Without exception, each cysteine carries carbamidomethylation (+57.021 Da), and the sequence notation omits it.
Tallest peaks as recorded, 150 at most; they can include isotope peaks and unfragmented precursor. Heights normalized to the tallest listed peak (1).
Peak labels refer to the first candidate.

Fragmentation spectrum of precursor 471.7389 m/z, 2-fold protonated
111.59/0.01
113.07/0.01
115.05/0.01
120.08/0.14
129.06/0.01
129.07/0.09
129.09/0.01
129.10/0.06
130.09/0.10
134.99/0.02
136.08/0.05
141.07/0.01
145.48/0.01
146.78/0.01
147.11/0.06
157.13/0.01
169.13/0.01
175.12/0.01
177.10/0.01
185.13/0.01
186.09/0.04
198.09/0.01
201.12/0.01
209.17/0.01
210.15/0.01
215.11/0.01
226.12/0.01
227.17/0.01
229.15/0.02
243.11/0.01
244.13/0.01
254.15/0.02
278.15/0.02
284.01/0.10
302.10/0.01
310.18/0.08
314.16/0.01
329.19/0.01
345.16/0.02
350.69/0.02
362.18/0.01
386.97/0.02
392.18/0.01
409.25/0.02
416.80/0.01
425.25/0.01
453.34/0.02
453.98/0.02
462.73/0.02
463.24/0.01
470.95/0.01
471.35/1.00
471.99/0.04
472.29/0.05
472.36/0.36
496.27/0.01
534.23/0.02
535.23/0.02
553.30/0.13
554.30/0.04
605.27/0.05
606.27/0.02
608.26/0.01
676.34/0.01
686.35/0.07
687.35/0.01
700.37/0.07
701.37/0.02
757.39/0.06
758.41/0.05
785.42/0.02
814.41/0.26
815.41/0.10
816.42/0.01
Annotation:
- internal GG, 115.05
- imm(F), 120.08
- b(2), 129.07
- y(1)-H2O, 129.10
- y(1)-NH3, 130.09
- imm(Y), 136.08
- y(1), 147.11
- b(3), 186.09
- a(4), 215.11
- internal GSV-H2O, 226.12
- b(4), 243.11
- internal GSV, 244.13
- y(2), 310.18
- y(6)(2+), 350.69
- y(3), 409.25
- precursor-H2O(2+), 462.73
- precursor-H2O(2+) iso1, 463.24
- y(4), 496.27
- b(7), 534.23
- y(5), 553.30
- y(5) iso1, 554.30
- y(6), 700.37
- y(6) iso1, 701.37
- y(7), 757.39
- y(8), 814.41
- y(8) iso1, 815.41
Proposed peptides:
- GAGGFGSVYK | confident
Chemical formula: C43H63N11O13
Calculated monoisotopic mass: 941.4607 Da
Error: +2.7 ppm
Organism: Homo sapiens
Order not fixed by the main ion series: G1-A2

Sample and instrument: Source organism: Homo sapiens. Note that fragmentation was by HCD.